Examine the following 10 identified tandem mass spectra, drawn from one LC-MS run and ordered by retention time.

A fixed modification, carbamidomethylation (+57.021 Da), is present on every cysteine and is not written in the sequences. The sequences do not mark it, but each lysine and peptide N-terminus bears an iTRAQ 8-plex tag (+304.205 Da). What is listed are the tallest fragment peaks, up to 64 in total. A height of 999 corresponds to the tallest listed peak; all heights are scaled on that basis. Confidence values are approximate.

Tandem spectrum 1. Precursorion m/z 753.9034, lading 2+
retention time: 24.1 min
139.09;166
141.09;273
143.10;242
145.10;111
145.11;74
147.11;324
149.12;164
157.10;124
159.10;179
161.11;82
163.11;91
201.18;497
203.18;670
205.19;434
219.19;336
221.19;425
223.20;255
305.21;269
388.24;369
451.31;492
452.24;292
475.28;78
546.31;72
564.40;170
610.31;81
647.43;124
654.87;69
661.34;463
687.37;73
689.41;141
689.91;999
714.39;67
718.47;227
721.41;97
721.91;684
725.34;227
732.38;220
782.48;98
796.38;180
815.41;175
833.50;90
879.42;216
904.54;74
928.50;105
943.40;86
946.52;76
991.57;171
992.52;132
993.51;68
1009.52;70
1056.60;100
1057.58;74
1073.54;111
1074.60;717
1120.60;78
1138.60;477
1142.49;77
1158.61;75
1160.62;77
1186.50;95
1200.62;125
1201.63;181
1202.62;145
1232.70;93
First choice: M(+15.99)SADAM(+15.99)LK
ID confidence: 90%
Bond coverage: 6 of 7
Marked peaks: 721.91 prec-CH4SO(2+), 451.31 y1, 661.34 b4-CH4SO, 452.24 b1, 725.34 b4, 718.47 y4-CH4SO, 732.38 b5-CH4SO, 879.42 b6-CH4SO, 796.38 b5, 991.57 y7-CH4SO, 564.40 y2, 647.43 y3-CH4SO, 782.48 y4, 833.50 y5-CH4SO, 943.40 b6, 610.31 b3, 475.28 b2-CH4SO, 546.31 b3-CH4SO

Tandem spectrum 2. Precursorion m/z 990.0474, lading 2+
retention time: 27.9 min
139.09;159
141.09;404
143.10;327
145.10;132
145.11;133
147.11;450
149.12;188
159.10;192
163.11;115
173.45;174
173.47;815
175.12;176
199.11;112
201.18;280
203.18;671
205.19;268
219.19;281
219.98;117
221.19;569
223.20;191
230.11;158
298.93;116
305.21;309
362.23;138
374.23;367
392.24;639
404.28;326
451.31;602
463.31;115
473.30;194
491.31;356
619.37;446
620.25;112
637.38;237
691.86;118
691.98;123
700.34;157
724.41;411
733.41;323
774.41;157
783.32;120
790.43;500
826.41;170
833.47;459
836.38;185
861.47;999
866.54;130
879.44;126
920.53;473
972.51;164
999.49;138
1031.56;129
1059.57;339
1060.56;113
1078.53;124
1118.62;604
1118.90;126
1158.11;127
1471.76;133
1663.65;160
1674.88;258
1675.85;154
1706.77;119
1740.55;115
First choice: SVQNGAPTPVSGEK
ID confidence: 99%
Bond coverage: 9 of 13
Marked peaks: 861.47 b6, 1118.62 y8, 451.31 y1, 790.43 b5, 920.53 y6, 833.47 a6, 619.37 b3, 724.41 y4, 491.31 b2, 1059.57 b8, 733.41 b4, 305.21 tag ion, 637.38 y3, 473.30 b2-H2O, 1471.76 y12-NH3, 463.31 a2

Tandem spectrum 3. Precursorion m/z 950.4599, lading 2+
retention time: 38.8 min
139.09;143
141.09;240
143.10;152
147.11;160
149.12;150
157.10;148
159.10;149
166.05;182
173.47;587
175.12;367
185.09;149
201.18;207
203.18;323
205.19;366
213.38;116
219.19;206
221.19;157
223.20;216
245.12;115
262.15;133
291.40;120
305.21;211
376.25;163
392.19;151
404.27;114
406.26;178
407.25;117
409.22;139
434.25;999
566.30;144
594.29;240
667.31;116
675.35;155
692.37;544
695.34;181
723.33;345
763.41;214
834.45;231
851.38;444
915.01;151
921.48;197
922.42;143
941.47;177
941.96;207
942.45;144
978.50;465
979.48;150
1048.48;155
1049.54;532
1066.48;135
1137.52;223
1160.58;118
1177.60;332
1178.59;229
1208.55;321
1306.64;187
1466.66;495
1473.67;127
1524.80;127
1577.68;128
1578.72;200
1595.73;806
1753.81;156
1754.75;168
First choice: ECEQAGSAAPSVFSR
ID confidence: 99%
Bond coverage: 12 of 14
Marked peaks: 434.25 b1, 692.37 y6, 1049.54 y11, 1466.66 y14, 978.50 y10, 851.38 b4, 175.12 y1, 723.33 b3, 1177.60 y12, 1208.55 b9, 594.29 b2, 834.45 y8, 1137.52 b8, 763.41 y7, 921.48 y9, 1306.64 y13, 695.34 a3, 406.26 a1, 1048.48 b7-H2O, 675.35 y6-NH3, 392.19 y3-NH3, 185.09 internal-PS, 157.10 internal-PS-CO, 566.30 a2, 922.42 b5, 409.22 y3, 1066.48 b7, 262.15 y2, 245.12 y2-NH3

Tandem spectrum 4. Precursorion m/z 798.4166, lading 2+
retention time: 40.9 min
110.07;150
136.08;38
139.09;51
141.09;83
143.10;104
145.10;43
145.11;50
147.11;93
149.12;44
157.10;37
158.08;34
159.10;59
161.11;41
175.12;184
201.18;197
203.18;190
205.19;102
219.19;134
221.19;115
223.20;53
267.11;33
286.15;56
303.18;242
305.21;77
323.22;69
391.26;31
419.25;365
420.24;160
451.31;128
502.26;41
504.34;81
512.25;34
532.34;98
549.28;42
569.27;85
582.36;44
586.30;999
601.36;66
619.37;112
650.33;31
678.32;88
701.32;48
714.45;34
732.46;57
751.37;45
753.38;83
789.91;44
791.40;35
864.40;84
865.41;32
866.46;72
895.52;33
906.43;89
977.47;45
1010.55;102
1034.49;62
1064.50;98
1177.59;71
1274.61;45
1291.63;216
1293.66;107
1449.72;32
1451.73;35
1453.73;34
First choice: NLSIYDGPEQR
ID confidence: 99%
Bond coverage: 8 of 10
Marked peaks: 586.30 y5, 419.25 b1, 303.18 y2, 175.12 y1, 619.37 b3, 1293.66 b9, 1010.55 b6, 532.34 b2, 1064.50 y9, 569.27 y5-NH3, 504.34 a2, 1177.59 y10, 601.36 b3-H2O, 732.46 b4, 286.15 y2-NH3, 701.32 y6, 977.47 y8, 789.91 prec-NH3(2+), 136.08 imm(Y), 512.25 y4-NH3, 714.45 b4-H2O, 895.52 b5, 391.26 a1

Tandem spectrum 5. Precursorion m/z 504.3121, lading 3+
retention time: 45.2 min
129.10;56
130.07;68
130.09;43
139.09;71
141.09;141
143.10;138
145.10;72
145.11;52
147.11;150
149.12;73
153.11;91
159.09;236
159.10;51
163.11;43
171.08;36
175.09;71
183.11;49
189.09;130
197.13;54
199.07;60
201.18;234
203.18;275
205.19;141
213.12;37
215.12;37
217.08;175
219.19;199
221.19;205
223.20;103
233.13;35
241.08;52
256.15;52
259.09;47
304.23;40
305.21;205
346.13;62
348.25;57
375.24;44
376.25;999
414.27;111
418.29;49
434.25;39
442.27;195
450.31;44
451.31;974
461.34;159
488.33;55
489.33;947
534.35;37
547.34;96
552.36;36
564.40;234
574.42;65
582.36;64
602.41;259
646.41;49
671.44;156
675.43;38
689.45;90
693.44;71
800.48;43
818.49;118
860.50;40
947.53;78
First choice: ALISEEIK
ID confidence: 99%
Bond coverage: 7 of 7
Marked peaks: 376.25 b1, 451.31 y1, 489.33 b2, 602.41 b3, 564.40 y2, 217.08 internal-SE, 461.34 a2, 671.44 b4-H2O, 189.09 internal-SE-CO, 818.49 b5, 689.45 b4, 947.53 b6, 693.44 y3, 574.42 a3, 346.13 internal-SEE, 199.07 internal-SE-H2O, 348.25 a1, 241.08 internal-EE-H2O, 259.09 internal-EE, 800.48 b5-H2O, 675.43 y3-H2O

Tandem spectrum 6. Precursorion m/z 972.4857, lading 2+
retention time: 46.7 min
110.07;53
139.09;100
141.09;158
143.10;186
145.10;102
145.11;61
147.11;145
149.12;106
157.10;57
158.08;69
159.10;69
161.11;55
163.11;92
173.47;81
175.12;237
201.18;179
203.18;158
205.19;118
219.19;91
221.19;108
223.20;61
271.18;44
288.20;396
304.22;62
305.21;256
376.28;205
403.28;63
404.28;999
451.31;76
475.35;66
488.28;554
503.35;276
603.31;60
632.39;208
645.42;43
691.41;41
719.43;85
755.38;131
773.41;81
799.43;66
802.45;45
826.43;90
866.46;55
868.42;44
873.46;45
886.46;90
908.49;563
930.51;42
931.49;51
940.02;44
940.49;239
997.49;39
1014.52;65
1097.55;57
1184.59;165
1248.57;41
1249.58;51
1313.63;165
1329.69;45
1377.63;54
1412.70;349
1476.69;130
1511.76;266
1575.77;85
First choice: VVESM(+15.99)QSM(+15.99)LDAEIR
ID confidence: 99%
Bond coverage: 9 of 13
Marked peaks: 404.28 b1, 488.28 y4, 288.20 y2, 503.35 b2, 940.49 prec-CH4SO(2+), 175.12 y1, 632.39 b3, 376.28 a1, 1476.69 y13-CH4SO, 886.46 y8-CH4SO, 719.43 b4, 799.43 y7-CH4SO, 475.35 a2, 1014.52 y9-CH4SO, 603.31 y5, 866.46 b5, 1377.63 y12-CH4SO, 271.18 y2-NH3

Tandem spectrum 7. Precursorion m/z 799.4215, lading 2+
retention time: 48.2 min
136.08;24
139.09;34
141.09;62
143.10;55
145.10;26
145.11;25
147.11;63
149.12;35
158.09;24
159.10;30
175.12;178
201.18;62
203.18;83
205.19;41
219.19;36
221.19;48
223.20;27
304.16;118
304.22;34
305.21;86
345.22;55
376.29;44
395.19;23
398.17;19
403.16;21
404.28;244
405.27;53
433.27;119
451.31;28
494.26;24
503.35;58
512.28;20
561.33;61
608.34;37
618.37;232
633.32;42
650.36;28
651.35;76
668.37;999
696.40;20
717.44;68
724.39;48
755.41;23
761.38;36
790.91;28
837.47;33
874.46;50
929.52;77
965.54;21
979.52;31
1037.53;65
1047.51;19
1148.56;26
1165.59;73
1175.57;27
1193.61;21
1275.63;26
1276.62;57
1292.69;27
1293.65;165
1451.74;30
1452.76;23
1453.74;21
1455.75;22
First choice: QQYLQSIEER
ID confidence: 99%
Bond coverage: 7 of 9
Marked peaks: 175.12 y1, 433.27 b1, 304.16 y2, 1165.59 y9, 1037.53 y8, 561.33 b2, 405.27 a1, 874.46 y7, 724.39 b3, 633.32 y5, 761.38 y6, 837.47 b4, 790.91 prec-NH3(2+), 1148.56 y9-NH3, 158.09 y1-NH3, 136.08 imm(Y), 965.54 b5, 696.40 a3
Likely interfering peptide: VVDVPDPPEAVR (2+, m/z 798.95): 345.22 y3, 618.37 b3, 668.37 y6, 717.44 b4, 929.52 b6, 979.52 y9, 1193.61 y11

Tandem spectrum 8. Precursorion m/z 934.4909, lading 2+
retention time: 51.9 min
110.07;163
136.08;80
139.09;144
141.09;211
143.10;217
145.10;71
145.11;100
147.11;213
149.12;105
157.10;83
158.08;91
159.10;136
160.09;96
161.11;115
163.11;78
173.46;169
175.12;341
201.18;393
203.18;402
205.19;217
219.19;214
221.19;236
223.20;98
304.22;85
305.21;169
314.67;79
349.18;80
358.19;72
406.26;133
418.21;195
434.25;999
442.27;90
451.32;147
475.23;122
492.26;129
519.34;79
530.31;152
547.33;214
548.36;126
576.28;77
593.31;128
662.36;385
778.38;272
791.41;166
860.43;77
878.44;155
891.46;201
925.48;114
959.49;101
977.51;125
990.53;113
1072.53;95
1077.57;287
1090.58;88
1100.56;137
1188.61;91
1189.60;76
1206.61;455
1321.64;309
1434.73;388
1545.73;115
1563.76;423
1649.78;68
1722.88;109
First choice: EIDESVLGQTGPYR
ID confidence: 99%
Bond coverage: 10 of 13
Marked peaks: 434.25 b1, 1206.61 y11, 1434.73 y13, 662.36 b3, 175.12 y1, 1321.64 y12, 1077.57 y10, 778.38 y7, 547.33 b2, 891.46 y8, 418.21 y3-NH3, 791.41 b4, 878.44 b5, 406.26 a1, 492.26 y4, 593.31 y5, 977.51 b6, 475.23 y4-NH3, 925.48 prec-H2O(2+), 990.53 y9, 959.49 b6-H2O, 1188.61 y11-H2O, 1090.58 b7, 136.08 imm(Y), 519.34 a2, 576.28 y5-NH3, 860.43 b5-H2O, 1189.60 y11-NH3

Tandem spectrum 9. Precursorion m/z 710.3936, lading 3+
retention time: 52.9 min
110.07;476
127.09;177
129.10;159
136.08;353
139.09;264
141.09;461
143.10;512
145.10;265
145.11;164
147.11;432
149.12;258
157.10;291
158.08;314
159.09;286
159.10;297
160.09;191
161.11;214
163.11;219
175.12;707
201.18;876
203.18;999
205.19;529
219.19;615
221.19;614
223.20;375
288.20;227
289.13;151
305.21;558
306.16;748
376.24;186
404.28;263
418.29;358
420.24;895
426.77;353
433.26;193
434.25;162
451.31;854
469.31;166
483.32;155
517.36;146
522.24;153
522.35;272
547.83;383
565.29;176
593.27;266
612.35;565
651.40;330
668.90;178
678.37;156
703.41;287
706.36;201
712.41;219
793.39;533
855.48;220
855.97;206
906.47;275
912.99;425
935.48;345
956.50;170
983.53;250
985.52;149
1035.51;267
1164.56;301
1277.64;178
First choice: DKLEEISLASEMR
ID confidence: 99%
Bond coverage: 11 of 12
Marked peaks: 420.24 b1, 306.16 y2, 175.12 y1, 612.35 b5(2+), 793.39 y7, 547.83 b4(2+), 426.77 b2(2+), 1164.56 y10, 703.41 b7-H2O(2+), 906.47 y8, 1035.51 y9, 593.27 y5, 855.48 y12(2+), 712.41 b7(2+), 706.36 y6, 1277.64 y11, 668.90 b6(2+), 483.32 b3(2+), 522.24 y4, 289.13 y2-NH3

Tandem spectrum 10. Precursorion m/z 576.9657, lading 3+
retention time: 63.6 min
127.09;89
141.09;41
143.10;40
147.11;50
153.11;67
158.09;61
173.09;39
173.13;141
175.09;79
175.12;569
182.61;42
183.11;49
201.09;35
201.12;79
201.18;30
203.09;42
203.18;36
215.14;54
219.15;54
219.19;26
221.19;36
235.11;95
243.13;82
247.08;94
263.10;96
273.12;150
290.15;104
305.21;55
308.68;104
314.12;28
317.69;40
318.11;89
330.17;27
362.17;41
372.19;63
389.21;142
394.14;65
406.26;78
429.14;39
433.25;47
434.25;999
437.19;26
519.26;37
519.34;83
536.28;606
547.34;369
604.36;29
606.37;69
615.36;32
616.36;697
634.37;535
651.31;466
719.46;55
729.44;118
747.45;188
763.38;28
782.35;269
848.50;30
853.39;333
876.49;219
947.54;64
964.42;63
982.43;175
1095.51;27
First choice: EISLEAMDFVDR
ID confidence: 99%
Bond coverage: 10 of 11
Marked peaks: 616.36 b3-H2O, 536.28 y4, 175.12 y1, 634.37 b3, 651.31 y5, 547.34 b2, 853.39 y7, 782.35 y6, 876.49 b5, 747.45 b4, 982.43 y8, 273.12 y2-NH3, 389.21 y3, 173.13 internal-IS-CO, 729.44 b4-H2O, 290.15 y2, 263.10 internal-DF, 235.11 internal-DF-CO, 247.08 internal-MD, 318.11 internal-AMD, 519.34 a2, 243.13 internal-LE, 201.12 internal-IS, 606.37 a3, 394.14 internal-MDF, 947.54 b6, 964.42 y8-H2O, 372.19 y3-NH3, 158.09 y1-NH3, 719.46 a4, 215.14 internal-LE-CO, 183.11 internal-IS-H2O, 203.09 internal-AM, 362.17 internal-DFV, 173.09 internal-EA-CO, 519.26 y4-NH3, 201.09 internal-EA, 848.50 a5, 1095.51 y9, 330.17 internal-SLE

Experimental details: Sample source (organism): Sus scrofa domesticus. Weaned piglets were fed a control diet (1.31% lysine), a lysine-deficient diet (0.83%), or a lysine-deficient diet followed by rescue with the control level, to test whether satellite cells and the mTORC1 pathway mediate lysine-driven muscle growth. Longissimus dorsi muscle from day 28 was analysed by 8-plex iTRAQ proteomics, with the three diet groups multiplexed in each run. Sample conditions: run type: fraction series; strain: Duroc x Landrace x Large White crossbred; material: longissimus dorsi skeletal muscle; multiplexed diets: control (1.31% lysine), lysine deficiency (0.83% lysine), lysine rescue, pooled reference; fraction: 10. The digest was prepared with trypsin. Note that the data were acquired on Orbitrap Fusion with HCD fragmentation.